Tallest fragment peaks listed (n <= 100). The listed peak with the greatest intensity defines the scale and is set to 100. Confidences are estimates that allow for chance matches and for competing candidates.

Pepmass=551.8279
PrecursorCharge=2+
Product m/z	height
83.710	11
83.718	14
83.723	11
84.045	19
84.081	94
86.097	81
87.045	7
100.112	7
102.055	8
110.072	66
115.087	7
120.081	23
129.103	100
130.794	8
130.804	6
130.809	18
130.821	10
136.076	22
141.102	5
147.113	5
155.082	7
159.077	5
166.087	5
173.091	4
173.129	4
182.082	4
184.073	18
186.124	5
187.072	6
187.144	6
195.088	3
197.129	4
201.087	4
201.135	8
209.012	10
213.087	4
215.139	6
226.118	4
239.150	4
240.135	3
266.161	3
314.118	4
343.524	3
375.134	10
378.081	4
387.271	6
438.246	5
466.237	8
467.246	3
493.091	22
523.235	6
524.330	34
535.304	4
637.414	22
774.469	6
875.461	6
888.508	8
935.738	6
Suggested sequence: ITNHIHVRI
Probability correct: 99%
Modified residues: none
Molecular formula: C49H83N17O12
Calculated monoisotopic mass: 1101.6407 Da
Mass error: +0.5 ppm
Bond coverage: 5 of 8
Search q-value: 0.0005
Protein match: DNA replication licensing factor MCM2 (MCM2, P49736)
Protein's organism: Homo sapiens
Measured neutral mass: 1101.641 Da
Order not shown by the fragments: I1-T2, V7-I9
Assignments:
L/I immonium	86.10
H immonium	110.07
a2	187.14
b2-18	197.13
b2	215.14
y3	387.27
a4	438.25
b4	466.24
y4	524.33
y5	637.41
y6	774.47
y7	888.51

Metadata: Source species: Homo sapiens. The sample: material: leukemic blasts; clinical group: acute myeloid leukemia; extract: MHC class I peptides. Enzyme field: none; sample not digested. Instrument | Q Exactive HF.